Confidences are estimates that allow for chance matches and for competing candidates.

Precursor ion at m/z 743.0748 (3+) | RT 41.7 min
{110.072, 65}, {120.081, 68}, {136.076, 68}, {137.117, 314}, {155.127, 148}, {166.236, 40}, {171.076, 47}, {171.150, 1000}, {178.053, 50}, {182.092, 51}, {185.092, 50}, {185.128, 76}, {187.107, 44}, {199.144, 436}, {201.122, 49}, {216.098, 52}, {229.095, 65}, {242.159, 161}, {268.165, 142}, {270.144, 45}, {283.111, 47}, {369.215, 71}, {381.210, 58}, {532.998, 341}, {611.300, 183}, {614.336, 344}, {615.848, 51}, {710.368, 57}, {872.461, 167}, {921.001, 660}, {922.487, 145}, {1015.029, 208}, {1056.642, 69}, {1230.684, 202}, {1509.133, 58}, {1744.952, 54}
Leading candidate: VVSTPPSVTEPPEK[Label:13C(6)15N(2)]ELSTVSK[Label:13C(6)15N(2)]
Confidence: very likely, 90%
Theoretical neutral mass: 2226.1966 Da | Error: +2.7 ppm | Share of listed intensity explained: 69% | Bond coverage: 6 of 20 | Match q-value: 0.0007 | From protein: A-kinase anchor protein 1, mitochondrial (AKAP1, Q92667) | Neutral mass: 2226.203 Da | Residues the ladder does not order: S3-T4, P6-E10, P11-V19
Interpreted peaks:
{110.072, 65} = unknown, {120.081, 68} = unknown, {136.076, 68} = unknown, {137.117, 314} = y1-18, {155.127, 148} = y1, {166.236, 40} = unknown, {171.076, 47} = unknown, {171.150, 1000} = a2, {178.053, 50} = unknown, {182.092, 51} = unknown, {185.092, 50} = int. PS, {185.128, 76} = unknown, {187.107, 44} = int. VS, {199.144, 436} = b2, {201.122, 49} = int. VT, {216.098, 52} = unknown, {229.095, 65} = unknown, {242.159, 161} = y2, {268.165, 142} = b3-18, {270.144, 45} = unknown, {283.111, 47} = unknown, {369.215, 71} = b4-18, {381.210, 58} = int. PPSV, {532.998, 341} = unknown, {611.300, 183} = int. PPSVTE, {614.336, 344} = unknown, {615.848, 51} = y11(2+), {710.368, 57} = unknown, {872.461, 167} = y16(2+), {921.001, 660} = y17(2+), {922.487, 145} = unknown, {1015.029, 208} = y19(2+), {1056.642, 69} = unknown, {1230.684, 202} = y11, {1509.133, 58} = unknown, {1744.952, 54} = unknown

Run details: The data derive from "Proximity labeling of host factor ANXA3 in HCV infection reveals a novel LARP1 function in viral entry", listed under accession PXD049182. Sample conditions: organism: Homo sapiens; hepatitis C virus; strain: Huh7.5; material: cell lysate streptavidin pull-down; extract: biotinylated proteins, streptavidin enrichment, in-gel trypsin digest. Enzyme: trypsin. The measurements used Q Exactive as the mass spectrometer and HCD for fragmentation.